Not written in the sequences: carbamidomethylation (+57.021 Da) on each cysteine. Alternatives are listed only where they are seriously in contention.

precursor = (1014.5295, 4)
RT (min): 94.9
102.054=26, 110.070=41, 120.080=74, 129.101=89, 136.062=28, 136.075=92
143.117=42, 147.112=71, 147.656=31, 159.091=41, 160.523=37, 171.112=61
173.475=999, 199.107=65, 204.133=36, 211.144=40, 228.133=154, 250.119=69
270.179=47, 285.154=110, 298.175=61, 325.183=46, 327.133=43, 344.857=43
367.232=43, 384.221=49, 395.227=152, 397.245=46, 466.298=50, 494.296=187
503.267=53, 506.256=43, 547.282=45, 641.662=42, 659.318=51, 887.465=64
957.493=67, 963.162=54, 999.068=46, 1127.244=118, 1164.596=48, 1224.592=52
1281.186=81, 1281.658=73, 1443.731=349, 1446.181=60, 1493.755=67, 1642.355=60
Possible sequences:
  VGINYQPPTVVPGGDLAKVQRAVCMLSNTTAIAEAWAR selected as M+1: low, 45%
  VGINYQ[+0.9840]PPTVVPGGDLAKVQRAVCMLSNTTAIAEAWAR: very low, 5%
Measured neutral mass: 4054.089 Da (M+1 peak)
Peak annotations under the best match: 102.05 imm E; 129.10 a2; 136.08 imm Y; 159.09 imm W; 270.18 b3; 285.15 int(GIN); 298.18 int(PTV); 384.22 b4; 395.23 int(PPTV); 494.30 int(PPTVV); 503.27 y4; 547.28 b5; 887.47 y8; 1127.24 y32^3+; 1443.73 y27^2+

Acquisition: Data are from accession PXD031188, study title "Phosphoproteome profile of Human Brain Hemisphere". The origin of the sample is Homo sapiens. Recorded for this sample: material: brain, frontal cortex; hemisphere: left; extract: TiO2 phosphopeptide enrichment. Proteolysis: trypsin. The instrument in this experiment was Orbitrap Fusion; ions were fragmented by HCD.